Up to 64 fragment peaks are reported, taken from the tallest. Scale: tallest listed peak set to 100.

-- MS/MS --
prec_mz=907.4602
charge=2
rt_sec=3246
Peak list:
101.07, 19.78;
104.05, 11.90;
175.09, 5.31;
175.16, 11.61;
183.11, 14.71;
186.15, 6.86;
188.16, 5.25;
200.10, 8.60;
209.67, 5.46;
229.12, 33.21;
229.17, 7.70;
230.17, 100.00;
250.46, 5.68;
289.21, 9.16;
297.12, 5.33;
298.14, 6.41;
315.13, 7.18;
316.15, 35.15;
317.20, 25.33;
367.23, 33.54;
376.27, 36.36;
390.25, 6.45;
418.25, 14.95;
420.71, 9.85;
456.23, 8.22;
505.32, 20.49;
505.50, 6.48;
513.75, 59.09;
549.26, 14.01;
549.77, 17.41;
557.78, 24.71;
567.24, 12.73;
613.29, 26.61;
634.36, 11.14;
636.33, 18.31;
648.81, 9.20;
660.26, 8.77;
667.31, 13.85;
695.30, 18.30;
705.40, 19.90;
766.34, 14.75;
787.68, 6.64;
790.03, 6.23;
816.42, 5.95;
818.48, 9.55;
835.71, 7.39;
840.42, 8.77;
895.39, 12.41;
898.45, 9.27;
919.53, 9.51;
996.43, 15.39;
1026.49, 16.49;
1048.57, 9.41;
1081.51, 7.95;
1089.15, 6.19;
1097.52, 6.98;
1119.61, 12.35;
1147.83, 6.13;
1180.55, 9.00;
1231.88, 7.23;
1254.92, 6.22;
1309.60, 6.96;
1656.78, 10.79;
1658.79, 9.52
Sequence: [TMT6plex]-STC[Methylthio]QAETLAEEK[TMT6plex] (confidence 99%)
PTMs: a TMT 6/10/11-plex tag on the N-terminus, methylthio (MMTS) blocking on C3 and a TMT 6/10/11-plex tag on K12
Chemical formula: C69[13C]8H130N16[15N]2O27S2
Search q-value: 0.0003
Source protein: A-kinase anchoring protein 12 (AKAP12, A0A5F9D6Z9)
Residues: 1112-1123
Taxon: Oryctolagus cuniculus
Precursor neutral mass: 1812.906 Da
Identified fragments: imm(Q) (101.07), whole tag (230.17), a(1) (289.21), b(1) (317.20), y(1) (376.27), a(2) (390.25), b(2) (418.25), y(2) (505.32), b(3) (567.24), y(3) (634.36), a(4) (667.31), b(4) (695.30), y(4) (705.40), b(5) (766.34), y(5) (818.48), b(6) (895.39), precursor-H2O^2 (898.45), y(6) (919.53), b(7) (996.43), y(7) (1048.57), y(8) (1119.61), b(9) (1180.55), b(10) (1309.60)

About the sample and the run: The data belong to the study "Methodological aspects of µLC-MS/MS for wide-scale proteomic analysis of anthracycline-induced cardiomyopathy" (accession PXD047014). Sample species: Oryctolagus cuniculus. Proteolysis was carried out with trypsin. Fragment spectra were generated by HCD and measured on Q Exactive.